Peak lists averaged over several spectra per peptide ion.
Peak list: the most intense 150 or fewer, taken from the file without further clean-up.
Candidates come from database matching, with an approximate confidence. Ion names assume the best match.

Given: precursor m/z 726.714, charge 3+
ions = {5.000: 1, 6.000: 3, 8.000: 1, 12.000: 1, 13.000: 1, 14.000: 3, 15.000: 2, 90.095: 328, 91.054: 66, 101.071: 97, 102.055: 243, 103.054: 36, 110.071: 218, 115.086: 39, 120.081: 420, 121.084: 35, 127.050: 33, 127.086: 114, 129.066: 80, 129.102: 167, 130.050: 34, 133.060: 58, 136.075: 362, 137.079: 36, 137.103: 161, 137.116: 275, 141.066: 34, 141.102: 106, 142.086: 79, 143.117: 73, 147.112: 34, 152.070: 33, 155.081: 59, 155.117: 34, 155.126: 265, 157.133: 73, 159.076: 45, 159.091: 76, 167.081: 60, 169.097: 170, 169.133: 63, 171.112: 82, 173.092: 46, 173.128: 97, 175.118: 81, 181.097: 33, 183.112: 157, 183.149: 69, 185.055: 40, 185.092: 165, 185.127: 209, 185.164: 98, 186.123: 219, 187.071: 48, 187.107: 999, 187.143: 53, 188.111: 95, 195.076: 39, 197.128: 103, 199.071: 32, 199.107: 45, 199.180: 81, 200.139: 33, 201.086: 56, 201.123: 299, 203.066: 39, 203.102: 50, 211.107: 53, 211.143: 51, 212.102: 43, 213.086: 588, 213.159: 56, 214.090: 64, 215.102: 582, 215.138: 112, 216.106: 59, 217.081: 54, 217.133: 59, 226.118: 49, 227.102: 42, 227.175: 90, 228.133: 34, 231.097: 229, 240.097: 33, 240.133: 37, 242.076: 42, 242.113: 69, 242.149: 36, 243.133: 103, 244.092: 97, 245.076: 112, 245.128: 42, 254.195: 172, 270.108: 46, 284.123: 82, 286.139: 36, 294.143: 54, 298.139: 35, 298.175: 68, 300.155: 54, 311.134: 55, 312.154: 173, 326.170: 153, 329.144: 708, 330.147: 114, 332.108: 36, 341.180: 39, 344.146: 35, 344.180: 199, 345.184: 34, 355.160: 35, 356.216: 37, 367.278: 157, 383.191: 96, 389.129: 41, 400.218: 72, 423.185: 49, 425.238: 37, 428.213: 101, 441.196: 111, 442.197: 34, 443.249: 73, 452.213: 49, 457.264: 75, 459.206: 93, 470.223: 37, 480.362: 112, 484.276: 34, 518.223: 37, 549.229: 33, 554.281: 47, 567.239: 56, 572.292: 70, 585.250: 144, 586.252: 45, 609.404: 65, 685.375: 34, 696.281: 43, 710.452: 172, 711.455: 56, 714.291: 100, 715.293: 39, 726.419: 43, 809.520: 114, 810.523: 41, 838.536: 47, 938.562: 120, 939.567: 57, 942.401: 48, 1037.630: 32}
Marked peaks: y(1) +K(+8.01) = 155.126 | y(2) +V = 254.195 | y(3) +L = 367.278 | y(4) +I = 480.362 | y(5) +E = 609.404 | y(6) +T = 710.452 | y(7) +V = 809.520 | y(8) +E = 938.562 | y(9) +V = 1037.630 | b(2) +DV = 215.102 | b(3) +N = 329.144 | b(4) +V = 428.213 | y(1)-18 = 137.116 | b(3)-18 = 311.134 | a(2) = 187.107 | a(4) = 400.218 | int DIG = 286.139 | int VPD = 312.154 | int PDI = 326.170 | int SDE = 332.108 | int DEV = 344.146 | int TEI = 344.180 | int EIL = 356.216 | int PDIG = 383.191 | int GSDE = 389.129 | int VPDI = 425.238 | int VTEI = 443.249 | int TEIL = 457.264 | int EVTE = 459.206 | int PDIGS = 470.223 | int PDIGSD = 585.250 | E immonium = 102.055 | a(2) M+1 = 188.111 | b(2) M+1 = 216.106 | b(3) M+1 = 330.147 | int TEI M+1 = 345.184 | int PDIGSD M+1 = 586.252 | y(6) M+1 = 711.455 | y(7) M+1 = 810.523 | y(8) M+1 = 939.567
Matches:
* DVNVPDIGSDEVEVTEILVK(+8.01) | 99%
Modifications: a heavy SILAC label on K20
Calculated monoisotopic mass: 2177.1195 Da
Organism: Escherichia coli

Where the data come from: Sample: Escherichia coli. The fragments were produced by HCD.